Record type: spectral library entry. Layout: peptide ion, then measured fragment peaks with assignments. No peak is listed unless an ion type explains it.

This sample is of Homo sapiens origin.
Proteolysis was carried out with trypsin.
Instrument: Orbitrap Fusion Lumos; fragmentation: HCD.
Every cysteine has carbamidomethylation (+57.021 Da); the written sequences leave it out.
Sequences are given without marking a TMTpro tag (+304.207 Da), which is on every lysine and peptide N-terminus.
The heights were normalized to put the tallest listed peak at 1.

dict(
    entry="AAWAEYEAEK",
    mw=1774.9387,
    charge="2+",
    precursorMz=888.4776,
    moz=[305.215,348.257,376.252,447.289,451.321,580.364,605.374,633.370,651.401,704.406,780.444,805.454,833.450,879.478,943.508,968.520,996.513,1054.539,1072.548,1097.563,1125.557,1143.587,1196.592,1297.640,1325.637,1329.668,1400.704],
    rel_int=[0.56,0.24,0.94,1.00,0.87,0.40,0.29,0.65,0.63,0.54,0.31,0.12,0.89,0.17,0.44,0.12,0.45,0.10,0.38,0.12,0.70,0.55,0.42,0.08,0.51,0.43,0.34],
    label=["intact tag","a1","b1","b2","y1","y2","a3","b3","y3","b4","y4","a5","b5","prec-H2O++","y5","a6","b6","y6-H2O","y6","a7","b7","y7","b8","a9","b9","y8","y9"]
)
Confidence: confident